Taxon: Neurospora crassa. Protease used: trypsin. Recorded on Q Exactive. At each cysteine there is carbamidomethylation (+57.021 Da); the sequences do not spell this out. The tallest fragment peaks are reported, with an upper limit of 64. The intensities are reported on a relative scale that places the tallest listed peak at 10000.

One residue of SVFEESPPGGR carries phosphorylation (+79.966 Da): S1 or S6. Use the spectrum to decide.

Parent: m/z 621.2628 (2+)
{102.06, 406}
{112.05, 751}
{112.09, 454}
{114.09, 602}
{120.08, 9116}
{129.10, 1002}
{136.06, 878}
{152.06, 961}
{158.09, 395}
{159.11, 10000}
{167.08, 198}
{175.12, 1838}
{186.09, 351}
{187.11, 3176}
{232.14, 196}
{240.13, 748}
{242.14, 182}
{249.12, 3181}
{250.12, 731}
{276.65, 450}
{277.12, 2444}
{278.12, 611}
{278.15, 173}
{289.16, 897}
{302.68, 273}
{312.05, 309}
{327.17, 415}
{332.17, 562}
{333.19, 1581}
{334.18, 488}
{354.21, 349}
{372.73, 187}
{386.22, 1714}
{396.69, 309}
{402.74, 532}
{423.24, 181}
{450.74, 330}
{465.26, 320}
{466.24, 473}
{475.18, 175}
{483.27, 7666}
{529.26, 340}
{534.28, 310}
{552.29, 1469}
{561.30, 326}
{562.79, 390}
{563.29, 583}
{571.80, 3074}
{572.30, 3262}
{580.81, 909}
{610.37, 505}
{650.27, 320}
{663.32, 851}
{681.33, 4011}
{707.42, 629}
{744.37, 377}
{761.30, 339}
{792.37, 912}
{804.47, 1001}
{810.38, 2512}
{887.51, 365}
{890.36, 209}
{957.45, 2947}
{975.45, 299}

On the basis of b2 at 187.11, b3 at 334.18 and y6 at 650.27, the site that fits is S6, not S1. The site is S6, that is, SVFEES[Phospho]PPGGR.

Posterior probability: 99%
Explained peaks: 102.06: immonium E | 112.09: immonium R-17 | 120.08: immonium F | 158.09: y1-17 | 159.11: a2 | 175.12: y1 | 187.11: b2 | 232.14: y2 | 242.14: y5^2 | 249.12: int(FE-28) | 276.65: y6-98^2 | 277.12: int(FE) | 289.16: y3 | 334.18: b3 | 386.22: y4 | 466.24: y5-17 | 483.27: y5 | 552.29: y6-98 | 650.27: y6 | 681.33: y7-98 | 761.30: y7-18 | 810.38: y8-98 | 957.45: y9-98